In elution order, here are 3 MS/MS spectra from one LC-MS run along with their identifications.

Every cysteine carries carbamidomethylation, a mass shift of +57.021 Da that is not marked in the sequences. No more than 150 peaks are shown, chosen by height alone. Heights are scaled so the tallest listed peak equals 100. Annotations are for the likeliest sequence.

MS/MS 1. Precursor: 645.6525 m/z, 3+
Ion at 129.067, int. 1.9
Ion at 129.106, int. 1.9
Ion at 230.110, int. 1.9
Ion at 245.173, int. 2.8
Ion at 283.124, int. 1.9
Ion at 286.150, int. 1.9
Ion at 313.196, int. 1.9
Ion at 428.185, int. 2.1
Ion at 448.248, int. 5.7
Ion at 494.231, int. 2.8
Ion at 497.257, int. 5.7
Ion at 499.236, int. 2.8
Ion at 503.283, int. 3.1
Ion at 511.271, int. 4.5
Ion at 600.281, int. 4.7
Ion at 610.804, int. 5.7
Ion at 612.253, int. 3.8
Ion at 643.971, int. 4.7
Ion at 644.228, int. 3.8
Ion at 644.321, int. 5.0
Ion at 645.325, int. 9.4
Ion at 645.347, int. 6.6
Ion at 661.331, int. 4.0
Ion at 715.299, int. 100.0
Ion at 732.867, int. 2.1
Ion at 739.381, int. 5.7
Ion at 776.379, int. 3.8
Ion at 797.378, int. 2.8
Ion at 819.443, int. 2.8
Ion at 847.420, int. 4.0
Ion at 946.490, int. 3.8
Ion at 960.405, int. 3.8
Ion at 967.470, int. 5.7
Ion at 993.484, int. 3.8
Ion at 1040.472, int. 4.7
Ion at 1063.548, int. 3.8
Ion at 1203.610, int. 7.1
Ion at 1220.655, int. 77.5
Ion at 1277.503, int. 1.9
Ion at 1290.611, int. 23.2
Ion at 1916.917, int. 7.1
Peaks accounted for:
715.30 → b6
1220.66 → y10
1203.61 → y10-NH3
448.25 → y7^2
497.26 → y8-NH3^2
739.38 → y6
600.28 → b5
1040.47 → b9
511.27 → y4
993.48 → y8-NH3
797.38 → y13^2
732.87 → y12^2
286.15 → y2-NH3
Peptide matches:
* GQREEDPIDRVEHAQR, 0.90
Mods: none; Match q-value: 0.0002; Taxon: Fasciola hepatica; Precursor neutral mass: 1933.936 Da

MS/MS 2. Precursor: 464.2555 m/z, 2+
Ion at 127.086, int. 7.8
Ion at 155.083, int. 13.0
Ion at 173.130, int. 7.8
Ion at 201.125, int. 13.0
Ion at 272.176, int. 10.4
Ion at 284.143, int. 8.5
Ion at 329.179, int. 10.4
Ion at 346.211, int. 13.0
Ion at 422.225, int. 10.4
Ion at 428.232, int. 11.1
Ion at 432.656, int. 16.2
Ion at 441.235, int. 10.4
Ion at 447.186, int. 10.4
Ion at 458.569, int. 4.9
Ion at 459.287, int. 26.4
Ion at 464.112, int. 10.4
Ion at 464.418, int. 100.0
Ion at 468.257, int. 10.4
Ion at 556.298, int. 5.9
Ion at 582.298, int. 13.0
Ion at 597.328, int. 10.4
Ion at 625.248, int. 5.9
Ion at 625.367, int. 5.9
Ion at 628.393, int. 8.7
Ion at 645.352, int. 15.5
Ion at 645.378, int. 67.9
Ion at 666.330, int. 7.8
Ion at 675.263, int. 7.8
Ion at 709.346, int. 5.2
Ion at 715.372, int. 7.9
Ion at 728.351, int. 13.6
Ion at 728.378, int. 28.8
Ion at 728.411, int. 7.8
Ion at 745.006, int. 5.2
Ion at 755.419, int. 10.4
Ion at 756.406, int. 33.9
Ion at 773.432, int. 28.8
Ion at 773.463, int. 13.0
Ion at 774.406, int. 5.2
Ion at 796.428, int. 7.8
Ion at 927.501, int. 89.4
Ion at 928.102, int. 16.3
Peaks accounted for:
645.38 → y5
756.41 → y6-NH3
773.43 → y6
459.29 → y4
201.13 → y2-NH3
346.21 → y3
582.30 → b5
155.08 → b2
428.23 → internal QWI
329.18 → y3-NH3
127.09 → a2
Peptide matches:
* GPQWIQAK, 0.99
Mods: none; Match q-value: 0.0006; Taxon: Fasciola hepatica; Precursor neutral mass: 926.496 Da

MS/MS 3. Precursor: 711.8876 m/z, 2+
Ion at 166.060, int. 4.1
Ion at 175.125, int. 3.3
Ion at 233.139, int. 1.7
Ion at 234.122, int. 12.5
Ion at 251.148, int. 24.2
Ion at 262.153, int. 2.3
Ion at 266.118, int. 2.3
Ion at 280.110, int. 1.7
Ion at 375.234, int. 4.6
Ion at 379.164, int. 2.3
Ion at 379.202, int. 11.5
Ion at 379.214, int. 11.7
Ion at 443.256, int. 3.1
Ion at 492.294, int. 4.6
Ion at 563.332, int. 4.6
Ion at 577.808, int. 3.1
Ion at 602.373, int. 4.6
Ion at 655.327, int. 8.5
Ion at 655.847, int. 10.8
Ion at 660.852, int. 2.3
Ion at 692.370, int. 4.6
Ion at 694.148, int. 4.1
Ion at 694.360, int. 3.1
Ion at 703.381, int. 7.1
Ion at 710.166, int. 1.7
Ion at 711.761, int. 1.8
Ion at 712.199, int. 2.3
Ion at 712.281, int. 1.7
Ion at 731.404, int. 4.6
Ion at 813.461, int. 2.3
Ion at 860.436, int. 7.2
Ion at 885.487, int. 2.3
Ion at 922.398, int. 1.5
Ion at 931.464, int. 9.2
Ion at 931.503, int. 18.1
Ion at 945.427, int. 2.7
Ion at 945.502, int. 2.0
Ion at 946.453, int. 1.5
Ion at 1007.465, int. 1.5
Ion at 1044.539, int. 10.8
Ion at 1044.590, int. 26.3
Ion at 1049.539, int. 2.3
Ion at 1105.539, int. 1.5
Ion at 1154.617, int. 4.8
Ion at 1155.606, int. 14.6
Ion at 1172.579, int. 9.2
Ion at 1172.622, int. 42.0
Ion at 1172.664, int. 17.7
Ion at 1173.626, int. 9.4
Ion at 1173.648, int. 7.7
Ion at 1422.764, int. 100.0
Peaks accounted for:
1422.76 → precursor
1172.62 → y10
251.15 → b2
1155.61 → y10-NH3
379.21 → b3
1173.63 → y10+i
860.44 → y7
703.38 → precursor-NH3^2
1154.62 → y10-H2O
375.23 → y3
492.29 → b4
602.37 → y5
692.37 → b6
563.33 → b5
731.40 → y6
577.81 → y10-H2O^2
262.15 → y2
233.14 → b2-H2O
Peptide matches:
* LHQLAEENILSR, 0.99
Mods: none; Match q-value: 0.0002; Taxon: Fasciola hepatica; Precursor neutral mass: 1421.761 Da

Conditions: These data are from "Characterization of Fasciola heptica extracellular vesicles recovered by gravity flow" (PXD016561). The material is from Fasciola hepatica. Conditions of this sample: material: extracellular vesicles from excretory-secretory products; time: adult stage, 5 h culture; extract: gravity flow dialysis isolation. The digesting enzyme was trypsin.